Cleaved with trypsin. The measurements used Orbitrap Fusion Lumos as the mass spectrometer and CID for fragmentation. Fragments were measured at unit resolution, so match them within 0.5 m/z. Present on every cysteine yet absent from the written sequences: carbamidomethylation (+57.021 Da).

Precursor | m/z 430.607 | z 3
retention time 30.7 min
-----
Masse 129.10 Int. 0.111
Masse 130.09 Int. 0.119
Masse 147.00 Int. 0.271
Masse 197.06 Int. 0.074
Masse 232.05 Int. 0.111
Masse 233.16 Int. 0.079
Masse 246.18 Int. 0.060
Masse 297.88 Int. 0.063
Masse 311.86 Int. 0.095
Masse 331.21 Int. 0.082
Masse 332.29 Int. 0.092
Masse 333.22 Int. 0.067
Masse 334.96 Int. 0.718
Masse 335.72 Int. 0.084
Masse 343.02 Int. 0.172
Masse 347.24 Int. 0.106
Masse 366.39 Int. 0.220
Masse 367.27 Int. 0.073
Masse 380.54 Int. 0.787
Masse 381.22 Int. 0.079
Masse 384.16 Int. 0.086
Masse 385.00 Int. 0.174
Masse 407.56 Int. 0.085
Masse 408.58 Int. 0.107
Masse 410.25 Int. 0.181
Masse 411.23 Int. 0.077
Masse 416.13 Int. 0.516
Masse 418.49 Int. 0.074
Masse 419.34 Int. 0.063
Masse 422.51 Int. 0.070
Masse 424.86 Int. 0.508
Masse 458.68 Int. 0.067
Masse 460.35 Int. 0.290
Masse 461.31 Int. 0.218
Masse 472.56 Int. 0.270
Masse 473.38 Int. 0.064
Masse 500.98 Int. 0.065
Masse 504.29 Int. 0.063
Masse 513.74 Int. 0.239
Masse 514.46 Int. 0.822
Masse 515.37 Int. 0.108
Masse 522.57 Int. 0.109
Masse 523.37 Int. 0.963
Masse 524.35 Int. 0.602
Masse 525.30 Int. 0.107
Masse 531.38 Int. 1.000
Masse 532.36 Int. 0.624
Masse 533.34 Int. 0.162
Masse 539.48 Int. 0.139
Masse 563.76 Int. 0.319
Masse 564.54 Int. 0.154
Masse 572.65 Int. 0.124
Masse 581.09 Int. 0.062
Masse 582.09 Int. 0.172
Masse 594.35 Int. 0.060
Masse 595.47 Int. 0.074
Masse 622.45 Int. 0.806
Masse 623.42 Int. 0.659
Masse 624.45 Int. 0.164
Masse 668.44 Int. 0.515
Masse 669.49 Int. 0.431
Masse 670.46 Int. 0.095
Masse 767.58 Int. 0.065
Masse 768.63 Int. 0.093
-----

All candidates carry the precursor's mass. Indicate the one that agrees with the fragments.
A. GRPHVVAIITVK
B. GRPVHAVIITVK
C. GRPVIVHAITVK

GRPVIVHAITVK, option C.

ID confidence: 0.99
Annotated peaks:
y1-H2O	129.10
y1-NH3	130.09
y1	147.00
y2	246.18
b6++	311.86
y6++	334.96
y3	347.24
b7++	380.54
y7++	384.16
b4	410.25
b8++	416.13
prec-H2O+++	424.86
y4	460.35
b9++	472.56
b5	523.37
y5	531.38
b11++	572.65
b6	622.45
y6	668.44
y7	767.58